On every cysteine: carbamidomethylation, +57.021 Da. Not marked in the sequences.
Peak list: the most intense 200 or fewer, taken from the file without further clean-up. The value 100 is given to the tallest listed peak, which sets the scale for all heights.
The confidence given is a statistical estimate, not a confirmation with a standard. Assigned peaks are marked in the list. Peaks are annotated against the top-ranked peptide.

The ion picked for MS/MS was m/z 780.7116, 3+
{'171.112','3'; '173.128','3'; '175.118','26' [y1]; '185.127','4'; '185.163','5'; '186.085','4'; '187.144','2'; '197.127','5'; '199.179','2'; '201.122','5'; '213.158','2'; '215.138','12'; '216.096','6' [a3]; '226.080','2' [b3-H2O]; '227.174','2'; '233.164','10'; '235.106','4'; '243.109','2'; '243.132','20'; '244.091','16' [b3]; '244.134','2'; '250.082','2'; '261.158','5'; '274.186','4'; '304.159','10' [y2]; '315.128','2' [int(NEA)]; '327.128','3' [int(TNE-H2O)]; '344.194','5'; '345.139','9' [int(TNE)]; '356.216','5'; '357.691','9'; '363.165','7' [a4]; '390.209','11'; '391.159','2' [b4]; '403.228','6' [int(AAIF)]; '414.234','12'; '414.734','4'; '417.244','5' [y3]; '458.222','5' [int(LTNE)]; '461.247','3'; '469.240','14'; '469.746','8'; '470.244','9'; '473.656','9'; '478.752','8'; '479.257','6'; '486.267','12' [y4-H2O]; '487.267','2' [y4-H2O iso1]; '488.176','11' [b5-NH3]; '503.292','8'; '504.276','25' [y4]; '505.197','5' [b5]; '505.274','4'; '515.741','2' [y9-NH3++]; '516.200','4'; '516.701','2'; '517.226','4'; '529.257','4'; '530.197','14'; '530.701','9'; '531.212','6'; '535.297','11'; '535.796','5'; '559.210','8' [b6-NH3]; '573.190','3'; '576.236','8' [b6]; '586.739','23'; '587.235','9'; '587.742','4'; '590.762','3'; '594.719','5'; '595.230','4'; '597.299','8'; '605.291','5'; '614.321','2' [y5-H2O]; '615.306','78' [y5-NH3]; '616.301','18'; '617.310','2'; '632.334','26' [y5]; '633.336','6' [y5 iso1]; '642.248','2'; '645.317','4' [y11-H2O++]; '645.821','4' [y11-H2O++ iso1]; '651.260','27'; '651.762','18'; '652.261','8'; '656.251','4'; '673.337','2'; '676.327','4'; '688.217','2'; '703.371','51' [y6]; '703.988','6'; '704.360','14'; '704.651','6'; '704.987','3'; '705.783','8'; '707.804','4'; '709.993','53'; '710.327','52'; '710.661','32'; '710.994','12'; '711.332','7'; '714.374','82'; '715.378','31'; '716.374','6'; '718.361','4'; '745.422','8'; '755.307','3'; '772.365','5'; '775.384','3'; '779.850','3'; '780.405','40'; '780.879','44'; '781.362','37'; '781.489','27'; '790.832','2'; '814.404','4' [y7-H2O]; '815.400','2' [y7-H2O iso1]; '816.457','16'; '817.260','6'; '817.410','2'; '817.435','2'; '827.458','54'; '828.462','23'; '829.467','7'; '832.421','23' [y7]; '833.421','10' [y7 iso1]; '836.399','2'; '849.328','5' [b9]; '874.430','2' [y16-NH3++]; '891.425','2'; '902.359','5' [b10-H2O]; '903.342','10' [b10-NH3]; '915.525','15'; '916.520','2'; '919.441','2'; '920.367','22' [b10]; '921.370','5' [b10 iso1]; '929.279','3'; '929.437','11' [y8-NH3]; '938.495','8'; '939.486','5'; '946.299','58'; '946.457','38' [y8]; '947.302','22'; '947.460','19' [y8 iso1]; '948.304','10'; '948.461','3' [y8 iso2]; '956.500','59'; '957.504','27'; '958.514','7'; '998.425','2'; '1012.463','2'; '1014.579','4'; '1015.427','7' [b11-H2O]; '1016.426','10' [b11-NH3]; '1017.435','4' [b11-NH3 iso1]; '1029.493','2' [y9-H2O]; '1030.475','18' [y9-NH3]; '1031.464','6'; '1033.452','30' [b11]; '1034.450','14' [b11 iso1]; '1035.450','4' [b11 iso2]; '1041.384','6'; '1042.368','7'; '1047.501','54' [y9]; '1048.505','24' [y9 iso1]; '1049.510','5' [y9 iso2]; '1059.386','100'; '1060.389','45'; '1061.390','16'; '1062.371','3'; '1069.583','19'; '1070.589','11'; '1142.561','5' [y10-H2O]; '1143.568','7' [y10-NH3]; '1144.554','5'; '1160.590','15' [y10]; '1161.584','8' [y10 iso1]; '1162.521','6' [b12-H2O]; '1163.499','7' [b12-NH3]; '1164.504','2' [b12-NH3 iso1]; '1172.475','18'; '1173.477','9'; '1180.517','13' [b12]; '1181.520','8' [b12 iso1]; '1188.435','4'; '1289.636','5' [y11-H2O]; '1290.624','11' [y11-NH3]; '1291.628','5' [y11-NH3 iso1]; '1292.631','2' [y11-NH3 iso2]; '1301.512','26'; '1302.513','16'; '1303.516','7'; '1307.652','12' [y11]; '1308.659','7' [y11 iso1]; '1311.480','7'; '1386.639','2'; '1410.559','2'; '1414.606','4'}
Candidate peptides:
- AGDFNAN(+0.98)SAAIFLTNEAQSLER	95%
Mods: deamidation on N7; Monoisotopic mass: 2339.1030 Da; Intensity explained: 33%; Bonds covered: 17 of 21; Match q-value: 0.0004; Order not fixed by the main ion series: A1-D3, N7-A9

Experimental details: Conditions of this sample: organism: Synechococcus; treatment: cyanophage infection. The digesting enzyme was trypsin. The spectra come from Q Exactive, and fragmentation was by HCD.